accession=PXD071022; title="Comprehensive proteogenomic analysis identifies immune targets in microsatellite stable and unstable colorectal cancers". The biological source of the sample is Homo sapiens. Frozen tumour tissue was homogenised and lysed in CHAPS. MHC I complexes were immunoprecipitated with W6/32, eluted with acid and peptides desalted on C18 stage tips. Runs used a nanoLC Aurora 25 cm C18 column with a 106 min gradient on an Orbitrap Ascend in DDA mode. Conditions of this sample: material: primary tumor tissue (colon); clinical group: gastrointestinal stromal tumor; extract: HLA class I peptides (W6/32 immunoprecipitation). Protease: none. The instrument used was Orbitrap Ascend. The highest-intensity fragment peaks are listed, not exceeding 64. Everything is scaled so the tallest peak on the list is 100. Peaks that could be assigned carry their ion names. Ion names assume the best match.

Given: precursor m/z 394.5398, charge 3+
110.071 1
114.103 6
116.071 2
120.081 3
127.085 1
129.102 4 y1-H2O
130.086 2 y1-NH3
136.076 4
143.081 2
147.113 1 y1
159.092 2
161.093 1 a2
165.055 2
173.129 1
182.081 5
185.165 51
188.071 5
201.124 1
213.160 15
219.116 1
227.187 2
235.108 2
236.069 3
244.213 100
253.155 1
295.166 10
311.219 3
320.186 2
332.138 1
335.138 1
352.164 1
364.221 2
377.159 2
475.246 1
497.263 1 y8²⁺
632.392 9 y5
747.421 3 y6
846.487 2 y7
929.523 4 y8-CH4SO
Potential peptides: {"STM[Oxidation]VDVRVMK": 0.90}
Modifications: oxidation on M3
Theoretical neutral mass: 1180.5944 Da
Matched intensity: 10%
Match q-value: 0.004
Species: Homo sapiens